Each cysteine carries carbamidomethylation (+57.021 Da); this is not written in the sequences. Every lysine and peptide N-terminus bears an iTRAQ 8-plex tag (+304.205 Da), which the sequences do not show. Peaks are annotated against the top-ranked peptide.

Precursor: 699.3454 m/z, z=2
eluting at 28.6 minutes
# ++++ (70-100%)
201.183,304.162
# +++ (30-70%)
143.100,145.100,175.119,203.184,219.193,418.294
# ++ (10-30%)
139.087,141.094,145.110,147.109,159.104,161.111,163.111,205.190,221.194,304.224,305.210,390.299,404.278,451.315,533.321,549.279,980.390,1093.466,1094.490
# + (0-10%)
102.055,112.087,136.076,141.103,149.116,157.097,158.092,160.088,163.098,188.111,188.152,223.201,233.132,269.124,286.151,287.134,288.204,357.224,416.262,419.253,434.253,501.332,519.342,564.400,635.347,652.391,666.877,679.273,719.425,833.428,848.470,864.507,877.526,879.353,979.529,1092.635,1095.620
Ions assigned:
175.12	y1
304.16	y2
679.27	y5
879.35	y7
418.29	b1
519.34	b2
719.43	b4
848.47	b5
158.09	y1-NH3
286.15	y2-H2O
287.13	y2-NH3
501.33	b2-H2O
390.30	a1
102.06	imm. E
112.09	imm. R-NH3
305.21	tag ion
Interpretation: LTAEEMDER
Confidence: 0.99
Monoisotopic mass: 1396.6811 Da | Share of listed intensity explained: 28% | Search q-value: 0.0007 | Protein: Ras GTPase-activating-like protein IQGAP1 (IQGAP1, P46940) | Protein's organism: Homo sapiens

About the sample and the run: Sample from Homo sapiens. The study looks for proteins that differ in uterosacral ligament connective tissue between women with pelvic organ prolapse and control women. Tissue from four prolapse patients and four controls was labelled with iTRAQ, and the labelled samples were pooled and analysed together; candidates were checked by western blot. Conditions of this sample: material: uterosacral ligament connective tissue. Proteins were subjected to digestion with trypsin. These spectra were measured on Q Exactive.